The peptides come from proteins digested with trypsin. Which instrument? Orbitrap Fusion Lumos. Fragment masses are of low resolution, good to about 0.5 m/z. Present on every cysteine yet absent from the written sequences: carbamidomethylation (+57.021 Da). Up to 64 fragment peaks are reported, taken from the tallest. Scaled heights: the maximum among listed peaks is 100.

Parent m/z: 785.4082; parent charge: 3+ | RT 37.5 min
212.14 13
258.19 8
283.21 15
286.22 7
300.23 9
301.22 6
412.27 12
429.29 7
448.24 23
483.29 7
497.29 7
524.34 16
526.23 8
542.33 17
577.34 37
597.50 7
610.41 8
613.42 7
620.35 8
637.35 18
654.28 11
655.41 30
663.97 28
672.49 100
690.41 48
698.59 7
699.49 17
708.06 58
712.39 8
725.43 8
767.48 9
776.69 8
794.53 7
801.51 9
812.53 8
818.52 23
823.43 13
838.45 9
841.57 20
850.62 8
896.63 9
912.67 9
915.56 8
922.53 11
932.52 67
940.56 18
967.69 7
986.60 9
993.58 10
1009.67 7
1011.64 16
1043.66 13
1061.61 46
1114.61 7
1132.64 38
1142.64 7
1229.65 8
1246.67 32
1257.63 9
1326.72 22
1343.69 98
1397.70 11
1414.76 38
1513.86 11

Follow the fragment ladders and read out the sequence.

The precursor, m/z 785.4082 with charge state 3+, has neutral mass 2353.203 Da.

y ladder as read from the C-terminus, with water plus a proton (19.018) as the base:
y 448.24: +429.22 = an unresolved gap
y 577.34: +129.10 = E
y 690.41: +113.07 = L/I
y 818.52: +128.11 = K/Q
y 932.52: +114.00 = N
y 1061.61: +129.09 = E
y 1132.64: +71.03 = A
y 1246.67: +114.03 = N
y 1343.69: +97.02 = P
y 1414.76: +71.07 = A
y 1513.86: +99.10 = V
Intact peptide (MH+) less the final y ion: 840.35 = an unresolved gap

b series | from N-terminus | start H+ (1.007):
b 301.22: +300.21 = a gap (could be H + Y, or N + W, in either order)
b 429.29: +128.07 = K/Q
b 542.33: +113.04 = L/I
b 655.41: +113.08 = L/I
b 940.56: +285.15 = a gap (could be E + R, or V + W, in either order)
b 1011.64: +71.08 = A

Given the precursor mass, the b ion at 655.41 and the y ion at 1513.86 break bonds that are 185.95 apart: W

Together the steps give [gap 300.21](K/Q)LLWVAPNAEN(K/Q)LE[gap 429.22], with each open stretch written as its mass. I and L are not distinguished.

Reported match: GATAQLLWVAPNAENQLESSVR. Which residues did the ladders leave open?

Gap 300.21 -> GATA (300.143)
Gap 429.22 -> SSVR (429.234)
Total: 2353.203 Da calculated, 2353.203 Da from the precursor.

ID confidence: 99%
Peak labels:
| m/z | ion |
|---|---|
| 672.49 | y12++ |
| 1343.69 | y12 |
| 932.52 | y8 |
| 708.06 | y13++ |
| 690.41 | y6 |
| 1061.61 | y9 |
| 1132.64 | y10 |
| 1414.76 | y13 |
| 577.34 | y5 |
| 1246.67 | y11 |
| 655.41 | b7 |
| 818.52 | y7 |
| 448.24 | y4 |
| 841.57 | b8 or y15-H2O++ |
| 637.35 | b7-H2O |
| 940.56 | b9 |
| 542.33 | b6 |
| 524.34 | b6-H2O |
| 1011.64 | b10 |
| 283.21 | b4-H2O |
| 823.43 | b8-H2O |
| 212.14 | b3-H2O |
| 412.27 | b5-NH3 |
| 922.53 | b9-H2O |
| 1513.86 | y14 |
| 1397.70 | y13-NH3 |
| 993.58 | b10-H2O |
| 801.51 | y7-NH3 |
| 915.56 | y8-NH3 |
| 850.62 | y15++ |
| 1229.65 | y11-NH3 |
| 1114.61 | y10-H2O |
| 429.29 | b5 |
| 301.22 | b4 |